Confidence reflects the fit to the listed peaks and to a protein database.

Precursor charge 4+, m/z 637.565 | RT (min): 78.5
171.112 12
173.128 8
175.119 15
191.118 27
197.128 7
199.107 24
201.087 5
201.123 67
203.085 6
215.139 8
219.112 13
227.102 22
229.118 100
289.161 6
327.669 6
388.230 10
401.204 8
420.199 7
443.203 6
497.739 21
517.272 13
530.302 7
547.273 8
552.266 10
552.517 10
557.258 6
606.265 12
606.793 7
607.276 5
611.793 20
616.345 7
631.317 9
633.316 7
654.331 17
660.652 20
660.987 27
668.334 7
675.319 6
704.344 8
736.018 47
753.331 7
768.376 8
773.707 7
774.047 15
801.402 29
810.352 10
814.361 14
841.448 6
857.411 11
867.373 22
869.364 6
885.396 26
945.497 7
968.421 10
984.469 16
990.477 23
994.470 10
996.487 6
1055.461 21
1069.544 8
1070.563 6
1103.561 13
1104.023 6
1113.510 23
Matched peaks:
y1 175.12
y2 289.16
y3 388.23
y4 517.27
y5 654.33
y5²⁺ 327.67
y6 814.36
y7 885.40
y7²⁺ 443.20
y8 984.47
y9 1113.51
y9²⁺ 557.26
y10²⁺ 606.79
y11²⁺ 675.32
y16²⁺ 990.48
y16³⁺ 660.65
y18³⁺ 736.02
y18⁴⁺ 552.27
y19³⁺ 773.71
b2 229.12
b11²⁺ 668.33
a2 201.12
internal VA 171.11
internal PV 197.13
internal PE-CO 199.11
internal PE 227.10
internal PVRYD 631.32
internal PVRYDH 768.38
y18⁴⁺ M+1 552.52
y16³⁺ M+1 660.99
y19³⁺ M+1 774.05
Top candidate: VELPEPVRYDHVEVAC[Carbamidomethyl]HEVNR (confidence 99%)
Modified residues: carbamidomethylation on C16
Formula: C110H171N33O35S
Calculated monoisotopic mass: 2546.2336 Da
Explained intensity: 62%
Cleavages seen: 14 of 20
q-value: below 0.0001
Organism: Ruegeria pomeroyi
Probable second peptide in the scan: AFSTGGFADMNR [z=2] - b2 219.11, y3 420.20, y5 606.27, y6 753.33, y7 810.35, y8 867.37, y9 968.42, y10 1055.46

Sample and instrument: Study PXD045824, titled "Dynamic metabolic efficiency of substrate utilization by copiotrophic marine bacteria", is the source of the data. The study's record names Alteromonas macleodii and Ruegeria pomeroyi DSS-3. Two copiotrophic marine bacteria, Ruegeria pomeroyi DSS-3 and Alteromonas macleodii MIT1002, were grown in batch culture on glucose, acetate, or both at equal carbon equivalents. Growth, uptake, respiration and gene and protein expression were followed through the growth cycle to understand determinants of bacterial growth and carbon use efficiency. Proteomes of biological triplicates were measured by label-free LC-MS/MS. Protein digestion was performed with trypsin. Acquired on Orbitrap Fusion.